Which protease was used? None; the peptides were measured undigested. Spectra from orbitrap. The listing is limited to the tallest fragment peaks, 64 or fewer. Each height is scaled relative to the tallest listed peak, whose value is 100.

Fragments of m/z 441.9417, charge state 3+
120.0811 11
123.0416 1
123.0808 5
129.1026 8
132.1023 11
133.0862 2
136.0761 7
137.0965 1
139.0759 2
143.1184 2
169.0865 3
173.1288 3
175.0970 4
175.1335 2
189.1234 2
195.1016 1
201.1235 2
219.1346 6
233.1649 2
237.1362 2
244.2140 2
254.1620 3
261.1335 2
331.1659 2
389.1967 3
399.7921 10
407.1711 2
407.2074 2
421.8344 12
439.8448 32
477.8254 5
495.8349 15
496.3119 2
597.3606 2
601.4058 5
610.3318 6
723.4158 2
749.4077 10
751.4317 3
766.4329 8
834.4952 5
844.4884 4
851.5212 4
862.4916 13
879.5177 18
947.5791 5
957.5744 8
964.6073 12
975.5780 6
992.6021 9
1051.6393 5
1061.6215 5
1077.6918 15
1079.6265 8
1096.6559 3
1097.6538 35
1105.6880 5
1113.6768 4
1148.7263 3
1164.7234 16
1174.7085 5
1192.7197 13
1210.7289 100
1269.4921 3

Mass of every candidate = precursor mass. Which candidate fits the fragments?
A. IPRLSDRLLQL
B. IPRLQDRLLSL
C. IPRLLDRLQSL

IPRLQDRLLSL, candidate B.

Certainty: firm
Identified fragments:
| m/z | ion |
|---|---|
| 132.1023 | y1 |
| 201.1235 | y2-H2O |
| 219.1346 | y2 |
| 254.1620 | PR internal |
| 597.3606 | y10-NH3++ |
| 601.4058 | y5 |
| 610.3318 | PRLQD internal |
| 723.4158 | b6 |
| 766.4329 | PRLQDR internal |
| 844.4884 | y7 |
| 851.5212 | a7 |
| 862.4916 | b7-NH3 |
| 879.5177 | b7 |
| 957.5744 | y8 |
| 964.6073 | a8 |
| 975.5780 | b8-NH3 |
| 992.6021 | b8 |
| 1077.6918 | a9 |
| 1096.6559 | y9-NH3 |
| 1105.6880 | b9 |
| 1113.6768 | y9 |
| 1164.7234 | a10 |
| 1174.7085 | b10-H2O |
| 1192.7197 | b10 |
| 1210.7289 | y10 |